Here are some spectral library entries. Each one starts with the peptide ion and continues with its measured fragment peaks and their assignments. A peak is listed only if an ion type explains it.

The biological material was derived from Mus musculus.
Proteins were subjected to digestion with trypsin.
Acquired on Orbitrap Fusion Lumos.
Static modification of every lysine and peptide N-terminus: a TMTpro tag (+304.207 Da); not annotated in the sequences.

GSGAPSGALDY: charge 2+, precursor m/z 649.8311
136.075:6% (immonium Y)
167.081:7% (internal PS-H2O)
182.081:11% (y1)
185.092:5% (internal PS)
224.102:17% (internal PSG-H2O)
229.118:8% (internal LD)
242.112:5% (internal PSG)
279.097:4% (y2-H2O)
297.107:10% (y2)
305.214:6% (whole tag)
313.150:12% (internal SGAP)
449.268:3% (b2)
506.288:16% (b3)
541.260:7% (internal PSGALD)
549.331:19% (a4)
577.325:100% (b4)
761.409:6% (b6)
818.430:23% (b7)
861.472:13% (a8)
889.467:30% (b8)
Est. probability: 99%

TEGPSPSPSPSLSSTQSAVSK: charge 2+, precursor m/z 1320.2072
305.214:22% (whole tag)
406.263:34% (b1)
451.319:42% (y1)
535.305:58% (b2)
538.352:100% (y2)
592.325:34% (b3)
637.422:51% (y3)
708.456:35% (y4)
748.417:18% (y12(2+))
776.412:80% (b5)
795.488:25% (y5)
923.554:28% (y6)
960.496:63% (b7)
1024.605:17% (y7)
1111.631:13% (y8)
1144.581:32% (b9)
1198.656:21% (y9)
1495.837:28% (y12)
1679.896:20% (y14)
1863.983:20% (y16)
Est. probability: 99%

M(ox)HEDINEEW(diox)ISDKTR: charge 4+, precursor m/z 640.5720
110.071:30% (immonium H)
175.118:9% (y1)
305.214:9% (whole tag)
452.250:26% (b1)
525.310:37% (b2-CH4SO)
561.313:48% (a2)
589.308:43% (b2)
654.352:25% (b3-CH4SO)
690.355:10% (a3)
708.468:24% (y3)
718.350:23% (b3)
769.380:100% (b4-CH4SO)
833.378:86% (b4)
910.527:16% (y5)
918.466:11% (a5)
946.462:8% (b5)
996.505:7% (b6-CH4SO)
1023.610:10% (y6)
1060.503:8% (b6)
1224.651:20% (y7-NH3)
1241.680:13% (y7)
1370.721:23% (y8)
1499.764:24% (y9)
1596.784:10% (y10-NH3)
1613.806:55% (y10)
1726.890:19% (y11)
1841.918:26% (y12)
1970.961:11% (y13)
Est. probability: 90%

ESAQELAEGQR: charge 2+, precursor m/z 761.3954
158.092:10% (y1-NH3)
175.118:83% (y1)
258.108:11% (internal QE)
305.214:18% (whole tag)
343.172:18% (y3-NH3)
360.198:100% (y3)
406.260:14% (a1)
434.256:27% (b1)
521.288:15% (b2)
560.276:16% (y5)
592.324:20% (b3)
673.362:38% (y6)
720.383:24% (b4)
802.402:9% (y7)
849.425:48% (b5)
962.509:26% (b6)
1001.496:17% (y9)
1033.544:20% (b7)
1088.528:54% (y10)
1162.589:13% (b8)
Est. probability: 99%